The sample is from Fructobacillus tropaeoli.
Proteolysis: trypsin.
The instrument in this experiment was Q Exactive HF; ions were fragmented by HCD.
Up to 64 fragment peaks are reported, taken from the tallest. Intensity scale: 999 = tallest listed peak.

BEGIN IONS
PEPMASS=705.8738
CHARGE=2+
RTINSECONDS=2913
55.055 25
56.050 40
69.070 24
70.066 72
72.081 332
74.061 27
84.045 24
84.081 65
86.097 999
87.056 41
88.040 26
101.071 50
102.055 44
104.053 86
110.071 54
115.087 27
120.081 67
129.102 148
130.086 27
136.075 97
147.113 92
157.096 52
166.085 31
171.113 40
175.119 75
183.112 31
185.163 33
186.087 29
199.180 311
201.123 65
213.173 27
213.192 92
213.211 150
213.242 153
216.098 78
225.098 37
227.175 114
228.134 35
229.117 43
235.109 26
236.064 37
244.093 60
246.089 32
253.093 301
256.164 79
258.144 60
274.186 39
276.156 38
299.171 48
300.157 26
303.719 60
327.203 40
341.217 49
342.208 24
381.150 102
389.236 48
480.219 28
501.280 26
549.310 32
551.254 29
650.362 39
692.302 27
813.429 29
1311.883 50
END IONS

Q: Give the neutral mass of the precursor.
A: 1409.733 Da, the result of (m/z minus 1.00728) times 2.

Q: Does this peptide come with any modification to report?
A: None to report.

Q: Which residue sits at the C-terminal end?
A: The residue is lysine (K).

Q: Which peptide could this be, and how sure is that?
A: DHQVAINLMLEK (secure, 99%)

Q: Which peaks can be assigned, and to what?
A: 72.081: imm. V | 84.045: imm. E-H2O | 84.081: imm. K-NH3 | 86.097: imm. L/I | 87.056: imm. N | 88.040: a1+ | 101.071: imm. Q | 102.055: imm. E | 104.053: imm. M | 110.071: imm. H | 129.102: y1-H2O+ | 130.086: y1-NH3+ | 147.113: y1+ | 171.113: internal VA | 225.098: a2+ | 228.134: internal QV | 253.093: b2+ | 258.144: y2-H2O+ | 276.156: y2+ | 299.171: internal QVA | 341.217: internal INL | 381.150: b3+ | 389.236: y3+ | 480.219: b4+ | 551.254: b5+